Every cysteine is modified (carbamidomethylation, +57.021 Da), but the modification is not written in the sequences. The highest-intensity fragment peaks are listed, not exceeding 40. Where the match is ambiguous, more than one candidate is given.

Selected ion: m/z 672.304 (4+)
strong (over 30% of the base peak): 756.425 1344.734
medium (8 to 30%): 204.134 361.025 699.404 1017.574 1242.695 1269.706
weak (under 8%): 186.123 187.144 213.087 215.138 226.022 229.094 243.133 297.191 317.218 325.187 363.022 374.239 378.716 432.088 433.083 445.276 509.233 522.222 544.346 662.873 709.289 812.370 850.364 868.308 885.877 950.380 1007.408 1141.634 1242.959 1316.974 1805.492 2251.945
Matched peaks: no ion series assigned
Ranking: none found

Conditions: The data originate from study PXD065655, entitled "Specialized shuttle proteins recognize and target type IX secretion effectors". Organism: Flavobacterium johnsoniae. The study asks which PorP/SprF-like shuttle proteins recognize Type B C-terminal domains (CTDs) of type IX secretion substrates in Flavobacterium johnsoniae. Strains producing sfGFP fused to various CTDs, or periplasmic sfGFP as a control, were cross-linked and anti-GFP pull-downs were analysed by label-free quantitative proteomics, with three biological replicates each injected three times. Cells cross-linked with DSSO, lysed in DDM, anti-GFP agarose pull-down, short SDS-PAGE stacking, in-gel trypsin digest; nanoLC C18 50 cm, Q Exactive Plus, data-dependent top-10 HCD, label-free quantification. The protease here was trypsin. Instrument | Q Exactive Plus. The peak lists were processed by MaxQuant, which moves fragments of known charge to their 1+ m/z.